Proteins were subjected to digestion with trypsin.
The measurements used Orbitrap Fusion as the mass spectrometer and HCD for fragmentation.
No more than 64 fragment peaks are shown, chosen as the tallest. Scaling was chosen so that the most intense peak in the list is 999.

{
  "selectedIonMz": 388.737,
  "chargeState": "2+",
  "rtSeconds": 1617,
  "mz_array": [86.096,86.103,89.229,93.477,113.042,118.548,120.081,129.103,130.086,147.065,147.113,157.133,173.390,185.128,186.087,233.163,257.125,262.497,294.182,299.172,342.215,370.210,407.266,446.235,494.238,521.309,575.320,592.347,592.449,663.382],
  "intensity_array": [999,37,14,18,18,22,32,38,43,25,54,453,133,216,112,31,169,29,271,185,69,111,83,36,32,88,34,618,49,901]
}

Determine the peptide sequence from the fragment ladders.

In neutral form, the 2+ precursor at m/z 388.737 has a mass of 775.459 Da.

y-ion ladder, read starting at the C-terminus, from H2O plus a proton (19.018):
y1 147.113: +128.095 = K
y2 294.182: +147.069 = F
y3 407.266: +113.084 = L/I
y4 521.309: +114.043 = N
y5 592.347: +71.038 = A
y6 663.382: +71.035 = A
What remains between the final y ion and the whole peptide (MH+)? 113.08 = L/I

Reading from the N-terminal end, the b series starts at a proton (1.007):
b2 185.128: +184.121 = a gap that may be A + L/I (this step gives no order)
b4 370.210: +185.082 = a gap that may be A + N, or G + Q (this step gives no order)
From the last b ion up to MH+ less water: 388.25 = a stretch of undetermined residues

This spectrum was matched to LAANLFK, which has a computed mass of 775.459 Da. Telling L from I takes more than these masses.

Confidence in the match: very strong
Peaks accounted for:
immonium L/I	86.096
y6	663.382
y5	592.347
a2	157.133
y2	294.182
b2	185.128
ANL internal	299.172
AAN internal	257.125
AN internal	186.087
b4	370.210
y4	521.309
y3	407.266
a4	342.215
y1	147.113
y1-NH3	130.086
y1-H2O	129.103
y5-NH3	575.320
immonium F	120.081